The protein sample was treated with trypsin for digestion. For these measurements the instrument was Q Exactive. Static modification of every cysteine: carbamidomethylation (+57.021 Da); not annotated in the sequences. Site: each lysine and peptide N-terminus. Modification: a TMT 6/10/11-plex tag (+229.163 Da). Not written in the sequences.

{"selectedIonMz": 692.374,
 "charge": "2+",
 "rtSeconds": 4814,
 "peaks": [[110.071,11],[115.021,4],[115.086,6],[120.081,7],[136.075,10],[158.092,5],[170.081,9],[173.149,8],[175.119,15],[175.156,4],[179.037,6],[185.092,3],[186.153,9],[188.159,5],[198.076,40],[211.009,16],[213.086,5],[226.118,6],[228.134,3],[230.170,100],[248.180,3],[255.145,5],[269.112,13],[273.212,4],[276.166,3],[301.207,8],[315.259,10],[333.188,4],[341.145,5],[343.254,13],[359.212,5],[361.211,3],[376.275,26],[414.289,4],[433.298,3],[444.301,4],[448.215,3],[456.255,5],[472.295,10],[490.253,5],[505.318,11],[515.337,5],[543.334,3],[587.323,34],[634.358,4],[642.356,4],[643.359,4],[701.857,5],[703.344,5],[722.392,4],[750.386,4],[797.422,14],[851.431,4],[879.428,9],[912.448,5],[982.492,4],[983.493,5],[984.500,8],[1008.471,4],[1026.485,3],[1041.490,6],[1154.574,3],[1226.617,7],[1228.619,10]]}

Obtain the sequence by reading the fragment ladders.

Converting the precursor at m/z 692.374 (2+) to neutral mass gives 1382.733 Da.

y ladder, starting at 19.018 for water plus a proton, read from the C-terminus:
y1 376.275: +357.257 = K(+229.16)
y2 505.318: +129.043 = E
y3 634.358: +129.040 = E
y4 797.422: +163.064 = Y
y5 912.448: +115.026 = D
y6 1041.490: +129.042 = a mass that would fit E
Between the last y ion and the whole peptide (MH+): 342.25 = L/I with the terminal +229.16

b fragments, read from the N-terminus, starting with one proton (1.007):
b1 343.254: +342.247 = L/I with the terminal +229.16
b2 472.295: +129.041 = a mass that would fit E
b3 587.323: +115.028 = D
b4 750.386: +163.063 = Y
b5 879.428: +129.042 = E
b6 1008.471: +129.043 = E
What is left from the last b ion to MH+ less water: 357.26 = K(+229.16)

Reading, N- to C-terminus: L{129.041}DYEEK (unresolved stretches are given as masses). Any L could be I.

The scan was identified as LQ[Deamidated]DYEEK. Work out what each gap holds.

Q[Deamidated] weighs 129.043, for the gap of 129.041.
Calculated mass 1382.734 Da; observed 1382.733 Da.

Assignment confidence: very strong
Peaks accounted for:
m/z 376.275: y1
m/z 505.318: y2
m/z 634.358: y3
m/z 797.422: y4
m/z 912.448: y5
m/z 1041.490: y6
m/z 343.254: b1
m/z 472.295: b2
m/z 587.323: b3
m/z 750.386: b4
m/z 879.428: b5
m/z 1008.471: b6
m/z 448.215: y5-NH3 2+
m/z 315.259: a1
m/z 444.301: a2
m/z 722.392: a4
m/z 851.431: a5
m/z 136.075: imm Y
m/z 230.170: cleaved tag